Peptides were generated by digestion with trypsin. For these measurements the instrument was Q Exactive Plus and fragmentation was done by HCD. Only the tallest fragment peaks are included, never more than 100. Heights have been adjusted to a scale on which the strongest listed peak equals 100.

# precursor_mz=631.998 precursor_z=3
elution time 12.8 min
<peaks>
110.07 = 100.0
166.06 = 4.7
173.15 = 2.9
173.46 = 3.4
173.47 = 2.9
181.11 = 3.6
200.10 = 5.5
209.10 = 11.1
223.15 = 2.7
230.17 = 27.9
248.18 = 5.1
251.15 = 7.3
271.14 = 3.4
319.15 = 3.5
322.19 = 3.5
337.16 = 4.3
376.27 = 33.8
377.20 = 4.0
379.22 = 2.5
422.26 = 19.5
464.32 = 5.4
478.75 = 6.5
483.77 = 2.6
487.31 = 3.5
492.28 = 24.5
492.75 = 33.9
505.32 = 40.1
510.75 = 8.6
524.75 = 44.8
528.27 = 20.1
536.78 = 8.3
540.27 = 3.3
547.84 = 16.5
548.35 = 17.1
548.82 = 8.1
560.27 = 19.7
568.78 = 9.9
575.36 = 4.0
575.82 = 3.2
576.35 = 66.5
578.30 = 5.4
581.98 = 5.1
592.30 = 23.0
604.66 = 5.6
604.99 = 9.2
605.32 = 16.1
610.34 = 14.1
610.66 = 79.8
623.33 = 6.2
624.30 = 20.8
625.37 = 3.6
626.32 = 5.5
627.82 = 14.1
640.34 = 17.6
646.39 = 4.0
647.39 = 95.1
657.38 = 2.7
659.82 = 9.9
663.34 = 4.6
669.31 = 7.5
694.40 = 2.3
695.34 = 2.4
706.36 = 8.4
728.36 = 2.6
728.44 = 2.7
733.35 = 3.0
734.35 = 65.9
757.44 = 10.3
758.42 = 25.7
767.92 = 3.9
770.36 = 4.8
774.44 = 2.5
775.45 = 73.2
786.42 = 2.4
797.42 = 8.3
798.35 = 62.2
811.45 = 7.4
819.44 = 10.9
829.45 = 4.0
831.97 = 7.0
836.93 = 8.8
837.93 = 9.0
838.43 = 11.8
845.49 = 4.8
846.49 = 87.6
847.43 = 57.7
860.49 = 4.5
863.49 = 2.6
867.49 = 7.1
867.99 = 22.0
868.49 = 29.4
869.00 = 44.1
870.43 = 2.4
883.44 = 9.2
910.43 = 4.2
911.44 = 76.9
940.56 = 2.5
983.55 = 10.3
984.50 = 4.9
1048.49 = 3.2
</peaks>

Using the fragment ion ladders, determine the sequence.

Precursor (3+) at m/z 631.998: neutral mass 1892.972 Da.

y ladder from the C-terminus, baseline water + proton = 19.018:
y1 376.27: +357.25 = K(+229.16)
y2 505.32: +129.05 = E
y3 576.35: +71.03 = A
y4 647.39: +71.04 = A
y5 775.45: +128.06 = Q
y6 846.49: +71.04 = A
y7 983.55: +137.06 = H
Difference between MH+ and the last y ion: 910.43 = an unresolved gap

From the N-terminus, the b series, with one proton (1.007) as its origin:
b1 377.20: +376.19 = M(+15.99) with the terminal +229.16
b2 540.27: +163.07 = Y
b3 669.31: +129.04 = E
b4 798.35: +129.04 = E
b5 911.44: +113.09 = L/I
b6 1048.49: +137.05 = H

The peptide [+229.1629]-M[+15.9949]YEEIHAQAAEK[+229.1629] is the match, with a theoretical mass of 1892.971 Da. The mass differences alone cannot distinguish L from I.

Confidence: high, 99%
Assignments: y1 = 376.27, y2 = 505.32, y3 = 576.35, y4 = 647.39, y5 = 775.45, y6 = 846.49, y7 = 983.55, y7(2+) = 492.28, y8(2+) = 548.82, b1 = 377.20, b2 = 540.27, b3 = 669.31, b4 = 798.35, b5 = 911.44, b6 = 1048.49, b6(2+) = 524.75, b7(2+) = 560.27, b8(2+) = 624.30, b9(2+) = 659.82, b10(2+) = 695.34, y2-H2O = 487.31, y5-H2O = 757.44, y5-NH3 = 758.42, y5-H2O(2+) = 379.22, b4-CH4SO = 734.35, b6-CH4SO = 984.50, a4 = 770.36, a5 = 883.44, precursor-CH4SO(3+) = 610.66, precursor-NH3(3+) = 626.32, int. HA-CO = 181.11, int. AQ = 200.10, int. HA = 209.10, int. IH-CO = 223.15, int. IH = 251.15, int. AQA = 271.14, int. IHA = 322.19, int. HAQ = 337.16, imm H = 110.07, whole tag = 230.17